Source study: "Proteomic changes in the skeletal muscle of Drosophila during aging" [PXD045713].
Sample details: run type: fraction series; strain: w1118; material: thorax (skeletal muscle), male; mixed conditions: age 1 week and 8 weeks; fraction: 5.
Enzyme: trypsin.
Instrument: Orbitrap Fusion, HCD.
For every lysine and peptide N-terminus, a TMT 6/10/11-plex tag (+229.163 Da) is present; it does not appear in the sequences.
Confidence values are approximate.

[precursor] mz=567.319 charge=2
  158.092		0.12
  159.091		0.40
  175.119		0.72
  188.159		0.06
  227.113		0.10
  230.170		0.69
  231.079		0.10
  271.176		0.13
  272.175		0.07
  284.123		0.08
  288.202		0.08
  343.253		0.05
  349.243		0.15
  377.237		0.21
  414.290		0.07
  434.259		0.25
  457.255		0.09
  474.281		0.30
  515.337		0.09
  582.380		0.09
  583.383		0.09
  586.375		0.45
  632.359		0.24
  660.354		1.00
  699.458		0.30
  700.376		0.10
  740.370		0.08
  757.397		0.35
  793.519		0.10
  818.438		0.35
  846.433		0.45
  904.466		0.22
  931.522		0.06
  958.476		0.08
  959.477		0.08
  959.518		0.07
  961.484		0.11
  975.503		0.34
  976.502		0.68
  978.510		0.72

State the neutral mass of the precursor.
1132.623 Da, where the mass equals 2 times (m/z − 1.00728).

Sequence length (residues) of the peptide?
7 residues long.

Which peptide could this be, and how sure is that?
FGPEWLR (very strong)

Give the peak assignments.
158.092 [y1-NH3]; 159.091 [imm W]; 175.119 [y1]; 230.170 [cleaved tag]; 271.176 [y2-NH3]; 284.123 [int. GPE]; 288.202 [y2]; 349.243 [a1]; 377.237 [b1]; 434.259 [b2]; 457.255 [y3-NH3]; 474.281 [y3]; 632.359 [a4]; 660.354 [b4]; 700.376 [y5]; 740.370 [y6-NH3]; 757.397 [y6]; 818.438 [a5]; 846.433 [b5]; 931.522 [a6]; 959.518 [b6]

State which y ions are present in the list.
y1, y2, y3, y5 and y6.

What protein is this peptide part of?
GIGYF family protein Gyf (Gyf, Q7KQM6), residues 7 to 13.

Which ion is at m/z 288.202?
Ion: y2. m/z: 288.202. Corresponds to the last 2 residues (LR), charge 1+.